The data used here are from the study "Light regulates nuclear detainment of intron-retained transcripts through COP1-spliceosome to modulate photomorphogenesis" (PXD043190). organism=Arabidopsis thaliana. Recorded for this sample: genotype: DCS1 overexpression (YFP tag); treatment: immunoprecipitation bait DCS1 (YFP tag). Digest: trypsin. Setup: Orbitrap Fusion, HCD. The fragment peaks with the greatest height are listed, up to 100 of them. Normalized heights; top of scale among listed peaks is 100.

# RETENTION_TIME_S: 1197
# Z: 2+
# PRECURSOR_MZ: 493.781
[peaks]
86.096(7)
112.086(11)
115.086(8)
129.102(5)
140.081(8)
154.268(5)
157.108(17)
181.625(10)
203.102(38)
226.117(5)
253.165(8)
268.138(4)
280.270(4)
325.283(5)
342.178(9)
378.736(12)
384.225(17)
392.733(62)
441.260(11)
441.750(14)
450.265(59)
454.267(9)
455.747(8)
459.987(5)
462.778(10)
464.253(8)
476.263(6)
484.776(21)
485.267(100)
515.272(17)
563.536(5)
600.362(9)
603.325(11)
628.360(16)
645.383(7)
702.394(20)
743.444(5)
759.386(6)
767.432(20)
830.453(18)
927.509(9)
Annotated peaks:
y2 +PS: 203.102
y5 +MIR: 603.325
y6 +V: 702.394
y7 +Q: 830.453
b4: 515.272
b5 +I: 628.360
b6^2 +R: 392.733
b7^2 +P: 441.260
y3-NH3: 342.178
b2-NH3: 268.138
b6-NH3: 767.432
a5: 600.362
precursor-H2O^2: 484.776
precursor-NH3^2: 485.267
imm L/I: 86.096
imm R-NH3: 112.086
Putative IDs:
#1 RQVMIRPS	0.99
Modified residues: none | Molecular formula: C41H75N15O11S | Monoisotopic mass: 985.5491 Da | Bonds covered: 7 of 7 | Observed mass: 985.547 Da | Termini: one end was not made by the enzyme | Order not shown by the fragments: none